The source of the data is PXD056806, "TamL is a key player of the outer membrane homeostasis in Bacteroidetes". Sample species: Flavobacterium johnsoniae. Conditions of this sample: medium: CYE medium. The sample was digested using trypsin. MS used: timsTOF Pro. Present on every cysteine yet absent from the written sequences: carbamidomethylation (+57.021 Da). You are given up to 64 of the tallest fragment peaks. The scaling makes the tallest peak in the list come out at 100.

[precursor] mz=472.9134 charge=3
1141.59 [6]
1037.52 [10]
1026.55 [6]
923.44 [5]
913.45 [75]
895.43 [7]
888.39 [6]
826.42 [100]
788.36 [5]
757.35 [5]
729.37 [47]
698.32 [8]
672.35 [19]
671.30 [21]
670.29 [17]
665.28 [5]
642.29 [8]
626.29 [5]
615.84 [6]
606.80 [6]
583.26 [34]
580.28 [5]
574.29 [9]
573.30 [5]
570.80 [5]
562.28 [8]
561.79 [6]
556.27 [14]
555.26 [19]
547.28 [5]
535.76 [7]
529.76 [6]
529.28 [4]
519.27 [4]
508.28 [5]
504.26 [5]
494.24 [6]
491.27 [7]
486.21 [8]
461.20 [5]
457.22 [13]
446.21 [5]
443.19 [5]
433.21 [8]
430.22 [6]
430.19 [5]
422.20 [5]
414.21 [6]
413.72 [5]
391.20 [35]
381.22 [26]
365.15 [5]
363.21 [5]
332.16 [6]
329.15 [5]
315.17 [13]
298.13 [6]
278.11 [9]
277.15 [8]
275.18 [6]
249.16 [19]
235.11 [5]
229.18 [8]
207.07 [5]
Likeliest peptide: LYNISPGYQHPK (99%)
PTMs: none | Elemental formula: C66H97N17O18 | Monoisotopic mass: 1415.7197 Da | Precursor mass error: -1.0 ppm | From protein: TonB-dependent receptor, plug (Fjoh_1438, A5FJZ8) | Protein positions: 545-556 | Measured neutral mass: 1415.718 Da | Residues whose order the peaks leave open: L1-Y2, Y8-Q9, H10-K12
Matched peaks:
826.42 → y7
913.45 → y8
729.37 → y6
391.20 → b3
583.26 → int(PGYQH)
381.22 → y3
672.35 → y5
249.16 → a2
315.17 → int(NIS)
457.22 → y8(2+)
574.29 → b5-NH3
278.11 → int(YN)
562.28 → y10-NH3(2+)
277.15 → b2
491.27 → y4-H2O
895.43 → y8-H2O
1026.55 → y9
561.79 → y10-H2O(2+)
413.72 → y7(2+)
570.80 → y10(2+)
573.30 → b5-H2O
363.21 → y3-H2O